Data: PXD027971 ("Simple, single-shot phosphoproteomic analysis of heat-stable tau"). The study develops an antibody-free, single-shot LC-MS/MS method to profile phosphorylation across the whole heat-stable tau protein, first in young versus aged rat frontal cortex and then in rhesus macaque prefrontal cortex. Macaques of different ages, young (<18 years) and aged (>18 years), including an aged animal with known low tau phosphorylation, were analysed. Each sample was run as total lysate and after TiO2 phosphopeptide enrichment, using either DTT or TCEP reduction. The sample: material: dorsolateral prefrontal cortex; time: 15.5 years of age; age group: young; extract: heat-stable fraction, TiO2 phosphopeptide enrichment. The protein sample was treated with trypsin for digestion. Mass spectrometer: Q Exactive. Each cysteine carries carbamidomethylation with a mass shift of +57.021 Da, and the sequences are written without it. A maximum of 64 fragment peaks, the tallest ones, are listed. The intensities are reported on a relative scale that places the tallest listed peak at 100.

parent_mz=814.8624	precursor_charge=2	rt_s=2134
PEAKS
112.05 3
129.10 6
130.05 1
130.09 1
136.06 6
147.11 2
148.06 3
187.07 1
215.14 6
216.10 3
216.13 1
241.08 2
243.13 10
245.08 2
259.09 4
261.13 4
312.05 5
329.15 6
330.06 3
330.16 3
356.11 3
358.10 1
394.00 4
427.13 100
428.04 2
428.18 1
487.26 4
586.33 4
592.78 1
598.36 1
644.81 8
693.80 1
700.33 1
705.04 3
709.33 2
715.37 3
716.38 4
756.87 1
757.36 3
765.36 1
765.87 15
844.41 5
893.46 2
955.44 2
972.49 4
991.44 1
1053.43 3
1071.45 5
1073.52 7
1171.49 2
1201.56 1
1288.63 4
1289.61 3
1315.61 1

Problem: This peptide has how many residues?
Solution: Its length is 13 residues.

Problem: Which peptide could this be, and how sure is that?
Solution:
1. IESQTQEEVRDS[Phospho]K | 99%

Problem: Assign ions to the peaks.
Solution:
ion	m/z
y1-H2O	129.10
y1-NH3	130.09
y1	147.11
a2	215.14
y2-H3PO4	216.13
b2	243.13
b3	330.16
y4-H3PO4	487.26
y5-H3PO4	586.33
y11-H3PO4^2	644.81
y11^2	693.80
y12-H3PO4^2	709.33
y6-H3PO4	715.37
parent-H3PO4^2	765.87
y7-H3PO4	844.41
y8-NH3	1053.43
y9-H3PO4	1073.52
y9	1171.49
b11	1315.61

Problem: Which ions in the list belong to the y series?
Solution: y1, y9 and y11.